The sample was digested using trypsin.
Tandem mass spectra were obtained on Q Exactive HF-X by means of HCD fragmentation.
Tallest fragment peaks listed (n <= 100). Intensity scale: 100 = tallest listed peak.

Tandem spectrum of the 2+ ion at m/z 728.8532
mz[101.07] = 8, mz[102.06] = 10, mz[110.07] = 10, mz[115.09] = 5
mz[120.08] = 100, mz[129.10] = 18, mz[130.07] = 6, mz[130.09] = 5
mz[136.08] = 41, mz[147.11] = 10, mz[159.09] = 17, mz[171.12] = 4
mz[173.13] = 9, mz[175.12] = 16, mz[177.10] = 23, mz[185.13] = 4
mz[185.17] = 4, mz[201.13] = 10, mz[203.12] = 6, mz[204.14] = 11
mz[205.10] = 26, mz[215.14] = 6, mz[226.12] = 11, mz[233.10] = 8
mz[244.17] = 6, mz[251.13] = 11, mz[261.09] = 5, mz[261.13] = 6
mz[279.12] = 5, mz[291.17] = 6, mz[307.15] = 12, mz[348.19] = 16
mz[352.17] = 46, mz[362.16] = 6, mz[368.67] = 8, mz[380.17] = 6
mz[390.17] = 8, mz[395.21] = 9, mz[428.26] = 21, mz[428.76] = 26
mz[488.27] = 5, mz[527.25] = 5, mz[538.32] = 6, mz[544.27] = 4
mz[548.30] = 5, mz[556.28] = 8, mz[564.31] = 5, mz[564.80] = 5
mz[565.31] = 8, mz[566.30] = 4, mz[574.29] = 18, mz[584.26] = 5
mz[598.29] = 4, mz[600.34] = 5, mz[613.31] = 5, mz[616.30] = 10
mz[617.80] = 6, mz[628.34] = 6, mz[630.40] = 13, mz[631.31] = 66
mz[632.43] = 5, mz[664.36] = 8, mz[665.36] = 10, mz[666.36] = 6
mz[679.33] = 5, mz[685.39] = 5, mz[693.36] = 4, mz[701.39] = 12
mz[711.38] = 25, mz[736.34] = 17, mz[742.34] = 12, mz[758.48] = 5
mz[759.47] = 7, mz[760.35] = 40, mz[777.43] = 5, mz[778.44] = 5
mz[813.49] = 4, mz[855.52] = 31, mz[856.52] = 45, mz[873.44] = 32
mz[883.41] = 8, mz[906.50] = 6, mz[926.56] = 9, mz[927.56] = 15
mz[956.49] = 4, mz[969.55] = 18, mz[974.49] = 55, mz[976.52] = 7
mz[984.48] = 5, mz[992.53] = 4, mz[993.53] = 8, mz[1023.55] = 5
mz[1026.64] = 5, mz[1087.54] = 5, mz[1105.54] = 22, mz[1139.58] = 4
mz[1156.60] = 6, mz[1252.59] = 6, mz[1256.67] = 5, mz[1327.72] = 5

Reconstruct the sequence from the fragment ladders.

The precursor appears at m/z 728.8532 with charge 2+; its neutral mass is 1455.692 Da.

y ladder, read from the C-terminal end, beginning with water plus a proton (19.018):
y1 147.11: +128.09 = K
y2 204.14: +57.03 = G
y3 291.17: +87.03 = S
y4 348.19: +57.02 = G
y6 574.29: +226.10 = a gap that fits E + P (order open)
y7 631.31: +57.02 = G
y8 760.35: +129.04 = E
y9 873.44: +113.09 = L/I
y10 974.49: +101.05 = T
y11 1105.54: +131.05 = M
y12 1252.59: +147.05 = F
Remaining mass between the last y ion and MH+: 204.11 = a gap that fits F + G (order open)

b fragments, read from the N-terminus, starting with one proton (1.007):
b2 205.10: +204.09 = a gap that fits F + G (order open)
b3 352.17: +147.07 = F
b5 584.26: +232.09 = a gap that fits M + T (order open)
b? 883.41: +299.15 = a gap that fits L/I + W (order open)

The steps fix <204.09>FMTLEG<226.10>GSGK, where a mass stands for residues that they leave open. L is written for L/I.

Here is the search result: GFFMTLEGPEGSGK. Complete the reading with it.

GF accounts for the 204.09 gap (calc. 204.090).
PE accounts for the 226.10 gap (calc. 226.095).
Peptide mass: 1455.670 Da (calculated).

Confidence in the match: 0.99
Marked peaks: [(147.11, "y1"), (204.14, "y2"), (291.17, "y3"), (348.19, "y4"), (574.29, "y6"), (631.31, "y7"), (760.35, "y8"), (873.44, "y9"), (974.49, "y10"), (1105.54, "y11"), (1252.59, "y12"), (205.10, "b2"), (352.17, "b3"), (584.26, "b5"), (883.41, "b8"), (129.10, "y1-H2O"), (130.09, "y1-NH3"), (556.28, "y6-H2O"), (613.31, "y7-H2O"), (742.34, "y8-H2O"), (956.49, "y10-H2O"), (1087.54, "y11-H2O"), (544.27, "y11-H2O^2"), (617.80, "y12-H2O^2"), (679.33, "b6-H2O"), (177.10, "a2"), (215.14, "internal-TL"), (233.10, "internal-MT"), (251.13, "internal-FM-CO"), (279.12, "internal-FM"), (362.16, "internal-FMT-H2O"), (380.17, "internal-FMT"), (102.06, "immonium E"), (120.08, "immonium F")]